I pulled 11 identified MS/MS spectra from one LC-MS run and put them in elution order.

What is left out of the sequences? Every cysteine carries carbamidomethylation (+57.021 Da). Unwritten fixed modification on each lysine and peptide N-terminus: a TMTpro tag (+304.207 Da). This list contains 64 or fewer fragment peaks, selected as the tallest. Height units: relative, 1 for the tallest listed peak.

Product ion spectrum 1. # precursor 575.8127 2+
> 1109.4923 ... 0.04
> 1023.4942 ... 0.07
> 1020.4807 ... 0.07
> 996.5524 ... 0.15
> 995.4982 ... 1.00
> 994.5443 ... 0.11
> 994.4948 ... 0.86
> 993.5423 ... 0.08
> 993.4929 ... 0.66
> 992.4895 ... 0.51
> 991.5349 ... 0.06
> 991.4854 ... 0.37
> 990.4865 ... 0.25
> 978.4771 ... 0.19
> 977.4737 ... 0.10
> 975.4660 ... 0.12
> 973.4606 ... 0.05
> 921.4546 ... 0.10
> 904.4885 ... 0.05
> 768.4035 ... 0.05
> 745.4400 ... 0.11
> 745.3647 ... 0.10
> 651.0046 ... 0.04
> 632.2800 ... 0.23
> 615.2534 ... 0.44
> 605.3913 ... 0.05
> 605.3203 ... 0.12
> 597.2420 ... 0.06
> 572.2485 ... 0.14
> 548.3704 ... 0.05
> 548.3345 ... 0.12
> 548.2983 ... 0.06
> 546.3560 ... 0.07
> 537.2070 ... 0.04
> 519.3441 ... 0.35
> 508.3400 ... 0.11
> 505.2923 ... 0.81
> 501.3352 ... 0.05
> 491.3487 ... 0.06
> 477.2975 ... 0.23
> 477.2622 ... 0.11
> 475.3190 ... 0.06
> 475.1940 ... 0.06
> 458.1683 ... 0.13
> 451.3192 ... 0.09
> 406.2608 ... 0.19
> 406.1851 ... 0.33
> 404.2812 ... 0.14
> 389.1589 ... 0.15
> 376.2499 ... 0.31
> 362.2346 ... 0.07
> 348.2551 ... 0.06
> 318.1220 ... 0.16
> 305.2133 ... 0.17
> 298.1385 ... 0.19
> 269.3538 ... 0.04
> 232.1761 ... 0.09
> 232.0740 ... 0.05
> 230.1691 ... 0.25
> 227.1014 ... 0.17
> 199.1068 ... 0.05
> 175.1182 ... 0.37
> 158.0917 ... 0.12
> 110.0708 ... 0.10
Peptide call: TIPEACR
Match confidence: 85%
Ions assigned: y1-NH3+ at 158.0917 | y1+ at 175.1182 | internal PEA at 298.1385 | intact tag at 305.2133 | y2-NH3+ at 318.1220 | y3-NH3+ at 389.1589 | y3+ at 406.1851 | b1+ at 406.2608 | internal PEAC at 458.1683 | a2+ at 491.3487 | b2-H2O+ at 501.3352 | b2+ at 519.3441 | y5-NH3+ at 615.2534 | y5+ at 632.2800 | y6+ at 745.3647 | b4+ at 745.4400

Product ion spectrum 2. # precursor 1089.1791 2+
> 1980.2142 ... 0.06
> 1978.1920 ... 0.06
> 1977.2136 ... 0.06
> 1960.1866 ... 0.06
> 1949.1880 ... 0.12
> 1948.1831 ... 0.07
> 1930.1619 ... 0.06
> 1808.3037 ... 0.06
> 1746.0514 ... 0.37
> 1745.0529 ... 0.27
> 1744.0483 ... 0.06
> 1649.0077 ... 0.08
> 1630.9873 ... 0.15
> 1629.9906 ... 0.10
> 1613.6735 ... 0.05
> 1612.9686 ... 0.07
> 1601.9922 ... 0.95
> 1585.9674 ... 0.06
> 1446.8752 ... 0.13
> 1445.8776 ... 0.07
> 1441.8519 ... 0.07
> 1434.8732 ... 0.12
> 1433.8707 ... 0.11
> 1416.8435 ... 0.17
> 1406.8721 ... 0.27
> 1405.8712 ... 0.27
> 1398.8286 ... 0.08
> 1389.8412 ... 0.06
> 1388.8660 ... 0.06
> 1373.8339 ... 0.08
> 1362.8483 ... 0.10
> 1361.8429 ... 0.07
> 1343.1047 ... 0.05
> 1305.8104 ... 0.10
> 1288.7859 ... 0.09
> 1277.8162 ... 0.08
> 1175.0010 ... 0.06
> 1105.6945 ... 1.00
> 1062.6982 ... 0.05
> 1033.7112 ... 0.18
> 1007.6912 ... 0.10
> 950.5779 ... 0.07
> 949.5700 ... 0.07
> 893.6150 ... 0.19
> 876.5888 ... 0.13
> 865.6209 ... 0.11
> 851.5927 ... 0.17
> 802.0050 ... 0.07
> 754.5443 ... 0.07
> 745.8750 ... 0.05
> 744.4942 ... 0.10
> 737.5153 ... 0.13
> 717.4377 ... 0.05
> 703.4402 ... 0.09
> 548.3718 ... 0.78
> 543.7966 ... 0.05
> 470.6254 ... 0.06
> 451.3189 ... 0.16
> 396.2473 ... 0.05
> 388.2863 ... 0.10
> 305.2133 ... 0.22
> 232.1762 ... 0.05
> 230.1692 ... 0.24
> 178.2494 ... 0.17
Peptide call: KRPDVTQPVPK
Match confidence: 99%
Ions assigned: intact tag at 305.2133 | y1+ at 451.3189 | y2+ at 548.3718 | b7++ at 717.4377 | b1+ at 737.5153 | y4+ at 744.4942 | a2+ at 865.6209 | b2-NH3+ at 876.5888 | b2+ at 893.6150 | b4+ at 1105.6945 | a6+ at 1277.8162 | b6-NH3+ at 1288.7859 | b6+ at 1305.8104 | a7+ at 1405.8712 | a7+ isotope at 1406.8721 | b7-NH3+ at 1416.8435 | b7+ at 1433.8707 | b7+ isotope at 1434.8732 | a9+ at 1601.9922 | b9-NH3+ at 1612.9686 | b9+ at 1629.9906 | b9+ isotope at 1630.9873

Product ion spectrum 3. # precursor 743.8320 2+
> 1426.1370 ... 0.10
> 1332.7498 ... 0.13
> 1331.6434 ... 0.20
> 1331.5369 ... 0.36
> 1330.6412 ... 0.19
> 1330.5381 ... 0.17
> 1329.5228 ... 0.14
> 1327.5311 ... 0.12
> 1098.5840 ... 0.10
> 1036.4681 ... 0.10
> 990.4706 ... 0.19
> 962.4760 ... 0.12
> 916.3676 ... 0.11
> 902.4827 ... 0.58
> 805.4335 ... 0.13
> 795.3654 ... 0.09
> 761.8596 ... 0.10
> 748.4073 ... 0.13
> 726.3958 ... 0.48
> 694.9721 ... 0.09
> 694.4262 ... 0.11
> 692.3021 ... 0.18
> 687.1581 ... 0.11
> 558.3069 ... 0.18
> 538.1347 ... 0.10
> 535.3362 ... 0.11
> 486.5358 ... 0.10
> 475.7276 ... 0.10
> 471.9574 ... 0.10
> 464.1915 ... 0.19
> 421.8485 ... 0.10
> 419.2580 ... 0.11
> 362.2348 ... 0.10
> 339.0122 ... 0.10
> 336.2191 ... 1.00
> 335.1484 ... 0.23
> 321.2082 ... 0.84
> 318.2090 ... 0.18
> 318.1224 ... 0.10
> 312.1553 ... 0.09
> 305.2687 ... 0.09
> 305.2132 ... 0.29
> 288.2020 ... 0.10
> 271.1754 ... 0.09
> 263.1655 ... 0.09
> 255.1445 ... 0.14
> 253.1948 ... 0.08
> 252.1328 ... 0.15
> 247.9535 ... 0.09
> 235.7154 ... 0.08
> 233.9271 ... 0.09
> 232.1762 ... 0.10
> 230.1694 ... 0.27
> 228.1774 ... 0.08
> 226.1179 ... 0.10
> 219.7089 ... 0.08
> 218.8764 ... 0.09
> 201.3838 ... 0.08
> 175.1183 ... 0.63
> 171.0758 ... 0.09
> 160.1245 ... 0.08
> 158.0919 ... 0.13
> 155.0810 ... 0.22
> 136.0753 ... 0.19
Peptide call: NCTDIDECR
Match confidence: 90%
Ions assigned: y1-NH3+ at 158.0919 | y1+ at 175.1183 | intact tag at 305.2132 | y2-NH3+ at 318.1224 | y2+ at 335.1484 | b1+ at 419.2580 | y3+ at 464.1915 | y5+ at 692.3021 | b4+ at 795.3654

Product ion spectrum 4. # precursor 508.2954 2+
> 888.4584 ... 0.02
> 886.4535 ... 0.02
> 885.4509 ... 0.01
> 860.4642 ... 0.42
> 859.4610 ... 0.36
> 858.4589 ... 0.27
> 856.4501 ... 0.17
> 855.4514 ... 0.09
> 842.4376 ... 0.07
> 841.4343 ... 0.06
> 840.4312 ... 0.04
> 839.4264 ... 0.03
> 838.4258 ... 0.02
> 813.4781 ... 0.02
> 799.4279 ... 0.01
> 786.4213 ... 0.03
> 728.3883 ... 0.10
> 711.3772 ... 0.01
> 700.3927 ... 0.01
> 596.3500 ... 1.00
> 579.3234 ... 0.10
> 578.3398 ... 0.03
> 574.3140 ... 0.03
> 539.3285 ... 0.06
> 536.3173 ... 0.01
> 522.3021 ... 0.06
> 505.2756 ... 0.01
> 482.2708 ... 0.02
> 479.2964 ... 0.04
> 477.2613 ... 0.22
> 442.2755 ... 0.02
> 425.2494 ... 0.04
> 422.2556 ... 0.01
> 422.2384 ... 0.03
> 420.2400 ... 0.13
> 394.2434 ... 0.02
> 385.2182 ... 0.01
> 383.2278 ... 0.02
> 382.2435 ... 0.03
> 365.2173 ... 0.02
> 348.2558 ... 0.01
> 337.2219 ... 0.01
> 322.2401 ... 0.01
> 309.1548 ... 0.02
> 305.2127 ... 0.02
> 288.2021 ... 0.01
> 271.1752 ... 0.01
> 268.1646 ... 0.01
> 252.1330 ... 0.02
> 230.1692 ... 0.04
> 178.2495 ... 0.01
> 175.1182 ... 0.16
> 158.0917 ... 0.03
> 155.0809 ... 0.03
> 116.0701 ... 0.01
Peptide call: DGPPGLR
Match confidence: 99%
Ions assigned: internal GP at 155.0809 | y1-NH3+ at 158.0917 | y1+ at 175.1182 | internal GPP at 252.1330 | internal PGL at 268.1646 | y2-NH3+ at 271.1752 | y2+ at 288.2021 | intact tag at 305.2127 | internal GPPG at 309.1548 | internal PPGL at 365.2173 | b1+ at 420.2400 | y4-NH3+ at 425.2494 | y4+ at 442.2755 | b2+ at 477.2613 | y5-NH3+ at 522.3021 | y5+ at 539.3285 | b3+ at 574.3140 | y6-NH3+ at 579.3234 | y6+ at 596.3500 | a5+ at 700.3927 | b5+ at 728.3883

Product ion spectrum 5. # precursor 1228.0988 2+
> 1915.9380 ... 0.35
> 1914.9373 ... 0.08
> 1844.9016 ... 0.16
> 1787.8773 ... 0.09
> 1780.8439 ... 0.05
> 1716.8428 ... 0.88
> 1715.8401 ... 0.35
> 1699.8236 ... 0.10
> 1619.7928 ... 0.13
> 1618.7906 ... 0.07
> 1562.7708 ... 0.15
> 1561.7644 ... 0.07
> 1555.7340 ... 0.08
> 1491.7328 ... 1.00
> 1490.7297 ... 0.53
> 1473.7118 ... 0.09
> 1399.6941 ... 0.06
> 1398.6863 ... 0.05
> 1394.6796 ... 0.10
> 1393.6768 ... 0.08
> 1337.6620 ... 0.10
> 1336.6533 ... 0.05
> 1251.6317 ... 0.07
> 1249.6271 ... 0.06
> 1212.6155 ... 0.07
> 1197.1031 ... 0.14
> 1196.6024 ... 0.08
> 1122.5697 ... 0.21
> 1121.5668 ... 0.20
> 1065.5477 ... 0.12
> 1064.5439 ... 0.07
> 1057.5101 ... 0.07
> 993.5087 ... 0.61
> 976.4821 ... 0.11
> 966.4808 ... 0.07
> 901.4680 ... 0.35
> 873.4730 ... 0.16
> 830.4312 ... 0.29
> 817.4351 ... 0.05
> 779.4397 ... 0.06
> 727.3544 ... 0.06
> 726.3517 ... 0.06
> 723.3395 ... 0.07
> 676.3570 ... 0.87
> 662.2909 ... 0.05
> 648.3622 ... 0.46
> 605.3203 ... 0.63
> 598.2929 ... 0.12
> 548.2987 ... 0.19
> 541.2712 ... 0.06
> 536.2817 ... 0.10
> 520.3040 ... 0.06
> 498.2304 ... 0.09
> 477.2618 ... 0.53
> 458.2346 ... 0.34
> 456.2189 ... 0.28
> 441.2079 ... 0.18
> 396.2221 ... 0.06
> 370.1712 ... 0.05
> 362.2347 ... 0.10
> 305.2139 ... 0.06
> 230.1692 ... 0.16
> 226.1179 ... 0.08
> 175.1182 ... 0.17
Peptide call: GDAGAPGAPGSQGAPGLQGM[Oxidation]PGER
Match confidence: 90%
Ions assigned: y1+ at 175.1182 | internal GAP at 226.1179 | intact tag at 305.2139 | b1+ at 362.2347 | internal PGSQ at 370.1712 | internal PGLQ at 396.2221 | y4-NH3+ at 441.2079 | y4+ at 458.2346 | b2+ at 477.2618 | internal PGSQGA at 498.2304 | a3+ at 520.3040 | y5-CH4SO+ at 541.2712 | b3+ at 548.2987 | y6-CH4SO+ at 598.2929 | b4+ at 605.3203 | a5+ at 648.3622 | y6+ at 662.2909 | b5+ at 676.3570 | y7-CH4SO+ at 726.3517 | b7+ at 830.4312 | a8+ at 873.4730 | b8+ at 901.4680 | y10-CH4SO+ at 993.5087 | y10+ at 1057.5101 | y11-CH4SO+ at 1064.5439 | y12-CH4SO+ at 1121.5668 | y12-CH4SO+ isotope at 1122.5697 | y13-CH4SO+ at 1249.6271 | y14-CH4SO+ at 1336.6533 | y15-CH4SO+ at 1393.6768 | y15-CH4SO+ isotope at 1394.6796 | b14+ at 1398.6863 | b14+ isotope at 1399.6941 | y16-CH4SO+ at 1490.7297 | y17-CH4SO+ at 1561.7644 | y18-CH4SO+ at 1618.7906 | y18-CH4SO+ isotope at 1619.7928 | y19-CH4SO+ at 1715.8401 | y22-CH4SO+ at 1914.9373

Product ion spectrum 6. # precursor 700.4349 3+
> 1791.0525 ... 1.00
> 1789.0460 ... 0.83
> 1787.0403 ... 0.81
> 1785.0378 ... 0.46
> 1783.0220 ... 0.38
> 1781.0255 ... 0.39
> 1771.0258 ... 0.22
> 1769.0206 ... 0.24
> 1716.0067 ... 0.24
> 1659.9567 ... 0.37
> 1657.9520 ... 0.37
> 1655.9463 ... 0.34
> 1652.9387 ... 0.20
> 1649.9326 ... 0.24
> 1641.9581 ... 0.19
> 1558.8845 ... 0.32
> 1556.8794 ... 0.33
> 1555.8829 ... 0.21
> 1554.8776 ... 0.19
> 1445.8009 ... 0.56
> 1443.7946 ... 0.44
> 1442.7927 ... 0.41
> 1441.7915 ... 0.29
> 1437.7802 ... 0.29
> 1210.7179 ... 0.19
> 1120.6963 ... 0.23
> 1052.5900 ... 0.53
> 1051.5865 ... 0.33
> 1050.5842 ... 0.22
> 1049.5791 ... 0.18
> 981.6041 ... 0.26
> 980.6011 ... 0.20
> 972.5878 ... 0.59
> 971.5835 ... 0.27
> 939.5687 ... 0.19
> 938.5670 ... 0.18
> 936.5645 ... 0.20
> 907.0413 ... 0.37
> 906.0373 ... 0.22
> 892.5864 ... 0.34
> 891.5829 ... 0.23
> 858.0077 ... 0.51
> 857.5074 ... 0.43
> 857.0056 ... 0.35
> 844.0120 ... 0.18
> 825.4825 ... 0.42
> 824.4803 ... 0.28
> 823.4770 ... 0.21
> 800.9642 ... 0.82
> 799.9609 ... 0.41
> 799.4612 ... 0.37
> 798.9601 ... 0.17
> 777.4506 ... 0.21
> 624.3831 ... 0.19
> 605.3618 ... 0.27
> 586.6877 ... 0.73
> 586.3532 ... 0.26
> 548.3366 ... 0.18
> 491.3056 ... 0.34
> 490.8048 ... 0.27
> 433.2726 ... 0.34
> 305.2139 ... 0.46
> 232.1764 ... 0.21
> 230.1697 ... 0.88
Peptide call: QKDIDKDLVI
Match confidence: 90%
Ions assigned: intact tag at 305.2139 | b1+ at 433.2726 | b3++ at 490.8048 | y5+ at 891.5829 | b3+ at 980.6011

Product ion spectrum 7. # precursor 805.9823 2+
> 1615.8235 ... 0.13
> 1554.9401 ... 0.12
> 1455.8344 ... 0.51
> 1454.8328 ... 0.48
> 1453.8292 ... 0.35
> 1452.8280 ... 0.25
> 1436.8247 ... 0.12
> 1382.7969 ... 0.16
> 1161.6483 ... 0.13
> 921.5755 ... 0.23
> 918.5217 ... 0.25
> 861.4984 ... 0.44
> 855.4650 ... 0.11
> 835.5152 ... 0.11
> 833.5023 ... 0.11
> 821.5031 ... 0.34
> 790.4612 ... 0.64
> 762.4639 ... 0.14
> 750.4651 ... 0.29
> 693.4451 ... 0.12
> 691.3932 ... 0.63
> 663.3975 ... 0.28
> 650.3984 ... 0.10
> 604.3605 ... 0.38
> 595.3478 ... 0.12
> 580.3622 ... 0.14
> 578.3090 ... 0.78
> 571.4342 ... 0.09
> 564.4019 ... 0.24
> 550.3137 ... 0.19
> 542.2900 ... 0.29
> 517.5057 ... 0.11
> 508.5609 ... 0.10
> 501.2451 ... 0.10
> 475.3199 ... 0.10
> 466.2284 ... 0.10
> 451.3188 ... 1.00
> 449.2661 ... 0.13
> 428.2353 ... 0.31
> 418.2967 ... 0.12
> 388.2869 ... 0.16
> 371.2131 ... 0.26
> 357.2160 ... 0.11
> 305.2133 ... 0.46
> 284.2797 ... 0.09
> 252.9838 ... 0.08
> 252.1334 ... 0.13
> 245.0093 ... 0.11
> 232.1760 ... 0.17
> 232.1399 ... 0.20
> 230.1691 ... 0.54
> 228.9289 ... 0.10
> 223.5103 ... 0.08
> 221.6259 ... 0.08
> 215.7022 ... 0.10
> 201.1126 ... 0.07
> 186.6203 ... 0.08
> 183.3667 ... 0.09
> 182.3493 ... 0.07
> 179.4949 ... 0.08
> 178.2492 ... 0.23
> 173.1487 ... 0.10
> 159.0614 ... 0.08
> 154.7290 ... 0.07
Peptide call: GSEIVAGLEK
Match confidence: 99%
Ions assigned: intact tag at 305.2133 | b2+ at 449.2661 | y1+ at 451.3188 | a3+ at 550.3137 | b3+ at 578.3090 | y2+ at 580.3622 | a4+ at 663.3975 | b4+ at 691.3932 | y3+ at 693.4451 | y4+ at 750.4651 | a5+ at 762.4639 | b5+ at 790.4612 | y5+ at 821.5031 | a6+ at 833.5023 | b6+ at 861.4984 | b7+ at 918.5217

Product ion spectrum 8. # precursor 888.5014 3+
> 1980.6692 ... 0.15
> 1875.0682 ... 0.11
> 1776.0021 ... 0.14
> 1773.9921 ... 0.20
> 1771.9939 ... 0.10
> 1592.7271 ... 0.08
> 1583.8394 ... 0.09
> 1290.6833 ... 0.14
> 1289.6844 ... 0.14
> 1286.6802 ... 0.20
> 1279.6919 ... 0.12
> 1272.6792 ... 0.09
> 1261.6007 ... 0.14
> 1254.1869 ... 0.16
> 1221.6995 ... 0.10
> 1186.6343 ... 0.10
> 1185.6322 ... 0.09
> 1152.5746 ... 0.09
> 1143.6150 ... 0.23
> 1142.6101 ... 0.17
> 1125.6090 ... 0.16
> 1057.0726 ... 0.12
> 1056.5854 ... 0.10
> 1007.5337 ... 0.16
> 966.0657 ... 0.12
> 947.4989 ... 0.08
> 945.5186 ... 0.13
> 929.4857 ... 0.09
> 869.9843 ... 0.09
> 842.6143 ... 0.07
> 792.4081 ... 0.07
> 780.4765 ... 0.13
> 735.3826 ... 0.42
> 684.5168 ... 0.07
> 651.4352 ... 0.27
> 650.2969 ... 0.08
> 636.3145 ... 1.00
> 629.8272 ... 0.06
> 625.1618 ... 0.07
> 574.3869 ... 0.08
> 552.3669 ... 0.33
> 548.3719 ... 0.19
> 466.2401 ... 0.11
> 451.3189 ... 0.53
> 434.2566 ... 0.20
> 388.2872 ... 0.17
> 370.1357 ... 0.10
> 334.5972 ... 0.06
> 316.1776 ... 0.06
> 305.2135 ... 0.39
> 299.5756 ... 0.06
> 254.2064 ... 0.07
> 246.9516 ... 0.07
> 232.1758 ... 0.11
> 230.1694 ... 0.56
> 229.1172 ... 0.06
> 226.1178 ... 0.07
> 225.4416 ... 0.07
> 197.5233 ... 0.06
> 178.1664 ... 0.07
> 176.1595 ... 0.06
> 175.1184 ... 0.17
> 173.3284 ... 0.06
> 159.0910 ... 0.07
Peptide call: ESDVPLKTEEFEVTK
Match confidence: 99%
Ions assigned: intact tag at 305.2135 | b1+ at 434.2566 | y1+ at 451.3189 | y2+ at 552.3669 | b3+ at 636.3145 | y3+ at 651.4352 | b4+ at 735.3826 | y4+ at 780.4765 | b6+ at 945.5186 | y6+ at 1056.5854 | y7+ at 1185.6322 | y7+ isotope at 1186.6343 | y8+ at 1286.6802

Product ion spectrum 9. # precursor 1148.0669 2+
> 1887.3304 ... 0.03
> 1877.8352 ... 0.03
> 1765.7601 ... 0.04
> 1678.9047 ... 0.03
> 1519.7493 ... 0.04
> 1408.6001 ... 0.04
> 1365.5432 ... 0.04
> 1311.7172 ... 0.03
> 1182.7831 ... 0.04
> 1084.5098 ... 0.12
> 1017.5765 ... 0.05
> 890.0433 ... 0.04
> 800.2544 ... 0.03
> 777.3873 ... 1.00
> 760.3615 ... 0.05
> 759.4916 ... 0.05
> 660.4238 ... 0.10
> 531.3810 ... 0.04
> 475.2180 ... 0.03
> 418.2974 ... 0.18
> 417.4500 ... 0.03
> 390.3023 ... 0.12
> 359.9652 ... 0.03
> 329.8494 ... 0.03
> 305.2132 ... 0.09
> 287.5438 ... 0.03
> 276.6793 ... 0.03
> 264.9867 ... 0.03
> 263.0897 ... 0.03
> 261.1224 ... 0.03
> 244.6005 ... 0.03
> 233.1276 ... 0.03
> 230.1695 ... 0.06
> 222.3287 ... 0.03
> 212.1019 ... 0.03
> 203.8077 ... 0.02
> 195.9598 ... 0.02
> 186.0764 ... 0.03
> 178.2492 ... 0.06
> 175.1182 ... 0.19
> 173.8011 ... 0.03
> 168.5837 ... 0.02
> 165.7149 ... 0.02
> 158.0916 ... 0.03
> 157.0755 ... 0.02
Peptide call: IIEVEEEQEDPYLNDR
Match confidence: 90%
Ions assigned: y1-NH3+ at 158.0916 | y1+ at 175.1182 | internal PY-CO at 233.1276 | internal PY at 261.1224 | intact tag at 305.2132 | a1+ at 390.3023 | b1+ at 418.2974 | b2+ at 531.3810 | b3+ at 660.4238 | b4+ at 759.4916 | y6-NH3+ at 760.3615 | y6+ at 777.3873 | b6+ at 1017.5765 | y15+ at 1877.8352

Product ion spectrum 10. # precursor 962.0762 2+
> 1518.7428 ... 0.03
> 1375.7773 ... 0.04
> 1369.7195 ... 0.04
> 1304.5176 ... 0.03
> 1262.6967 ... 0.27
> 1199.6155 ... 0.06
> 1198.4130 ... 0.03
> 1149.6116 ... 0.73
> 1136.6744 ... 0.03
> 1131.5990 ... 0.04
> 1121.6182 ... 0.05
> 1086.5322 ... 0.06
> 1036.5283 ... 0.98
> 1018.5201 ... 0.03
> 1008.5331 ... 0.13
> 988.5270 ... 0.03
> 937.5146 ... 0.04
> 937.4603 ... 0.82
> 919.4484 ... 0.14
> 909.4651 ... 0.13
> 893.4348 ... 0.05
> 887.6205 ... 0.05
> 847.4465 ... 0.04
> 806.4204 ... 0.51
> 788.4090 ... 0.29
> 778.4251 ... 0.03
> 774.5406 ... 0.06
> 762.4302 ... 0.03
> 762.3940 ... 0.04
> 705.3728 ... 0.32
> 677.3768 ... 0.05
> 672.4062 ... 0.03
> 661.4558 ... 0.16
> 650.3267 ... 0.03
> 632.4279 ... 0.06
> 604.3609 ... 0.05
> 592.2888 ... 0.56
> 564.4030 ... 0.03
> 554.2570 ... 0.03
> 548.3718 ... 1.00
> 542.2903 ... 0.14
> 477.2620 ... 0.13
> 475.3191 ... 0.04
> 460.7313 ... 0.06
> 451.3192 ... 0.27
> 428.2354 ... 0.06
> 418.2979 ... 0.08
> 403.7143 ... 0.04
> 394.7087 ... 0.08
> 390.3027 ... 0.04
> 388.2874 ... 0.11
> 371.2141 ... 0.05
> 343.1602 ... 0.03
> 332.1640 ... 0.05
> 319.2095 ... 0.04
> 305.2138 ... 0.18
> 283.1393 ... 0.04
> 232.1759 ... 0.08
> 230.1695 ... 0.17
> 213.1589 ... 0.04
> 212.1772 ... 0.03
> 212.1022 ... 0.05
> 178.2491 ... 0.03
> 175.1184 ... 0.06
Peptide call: GDDITMVLILPK
Match confidence: 99%
Ions assigned: internal VL at 213.1589 | intact tag at 305.2138 | internal TMV at 332.1640 | y1+ at 451.3192 | b2+ at 477.2620 | y2+ at 548.3718 | b3+ at 592.2888 | y3+ at 661.4558 | a4+ at 677.3768 | b4+ at 705.3728 | y4+ at 774.5406 | a5+ at 778.4251 | b5-H2O+ at 788.4090 | b5+ at 806.4204 | y5+ at 887.6205 | a6+ at 909.4651 | b6-H2O+ at 919.4484 | b6+ at 937.4603 | a7+ at 1008.5331 | b7-H2O+ at 1018.5201 | b7+ at 1036.5283 | a8+ at 1121.6182 | b8-H2O+ at 1131.5990 | b8+ at 1149.6116 | b9+ at 1262.6967 | b10+ at 1375.7773

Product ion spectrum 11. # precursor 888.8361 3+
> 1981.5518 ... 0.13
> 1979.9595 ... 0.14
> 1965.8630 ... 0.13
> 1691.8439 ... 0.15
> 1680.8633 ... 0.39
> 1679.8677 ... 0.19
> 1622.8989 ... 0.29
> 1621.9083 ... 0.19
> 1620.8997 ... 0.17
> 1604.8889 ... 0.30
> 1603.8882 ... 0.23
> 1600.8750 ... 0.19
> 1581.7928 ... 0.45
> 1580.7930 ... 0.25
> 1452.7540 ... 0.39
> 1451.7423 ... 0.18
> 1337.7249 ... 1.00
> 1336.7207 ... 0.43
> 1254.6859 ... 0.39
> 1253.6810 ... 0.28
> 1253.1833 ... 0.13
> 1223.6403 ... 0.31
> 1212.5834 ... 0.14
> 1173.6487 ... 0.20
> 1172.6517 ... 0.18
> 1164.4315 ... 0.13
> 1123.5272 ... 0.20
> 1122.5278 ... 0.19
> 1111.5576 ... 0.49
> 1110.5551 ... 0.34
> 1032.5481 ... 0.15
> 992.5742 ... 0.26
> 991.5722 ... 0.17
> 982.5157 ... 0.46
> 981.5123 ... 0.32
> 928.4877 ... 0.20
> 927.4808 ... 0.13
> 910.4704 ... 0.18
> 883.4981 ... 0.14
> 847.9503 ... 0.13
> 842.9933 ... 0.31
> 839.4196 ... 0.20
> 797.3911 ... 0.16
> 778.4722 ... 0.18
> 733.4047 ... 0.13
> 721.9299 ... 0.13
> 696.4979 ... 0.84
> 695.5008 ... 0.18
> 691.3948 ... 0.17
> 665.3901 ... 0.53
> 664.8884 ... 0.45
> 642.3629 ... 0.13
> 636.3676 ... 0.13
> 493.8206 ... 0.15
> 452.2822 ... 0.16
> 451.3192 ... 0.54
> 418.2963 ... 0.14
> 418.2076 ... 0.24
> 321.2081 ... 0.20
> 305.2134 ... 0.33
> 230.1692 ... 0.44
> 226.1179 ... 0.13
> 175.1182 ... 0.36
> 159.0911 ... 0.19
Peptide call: FTKVEDIIEAINTFPYR
Match confidence: 99%
Ions assigned: y1+ at 175.1182 | intact tag at 305.2134 | y3-NH3+ at 418.2076 | b1+ at 452.2822 | b6++ at 664.8884 | b6++ isotope at 665.3901 | y6+ at 797.3911 | y7+ at 910.4704 | y8+ at 981.5123 | b12++ at 991.5722 | y9+ at 1110.5551 | y10+ at 1223.6403 | y11+ at 1336.7207 | y12+ at 1451.7423 | y13+ at 1580.7930 | y13+ isotope at 1581.7928 | y14+ at 1679.8677

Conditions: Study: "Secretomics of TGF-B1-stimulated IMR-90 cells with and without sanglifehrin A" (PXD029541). The sample was obtained from Homo sapiens. The study asks whether the natural product sanglifehrin A, which targets the collagen chaperone cyclophilin B, reduces collagen secretion by activated myofibroblasts. The secreted proteins of TGF-beta1-stimulated IMR-90 lung fibroblasts, with and without sanglifehrin A, were profiled by TMT-labelled quantitative proteomics. Each run holds a fraction of one multiplexed pool. Conditions of this sample: strain: IMR-90; material: lung fibroblast culture supernatant (secretome); method: TMT multiplexed, Orbitrap Fusion Lumos; extract: tryptic peptides. Enzyme: trypsin.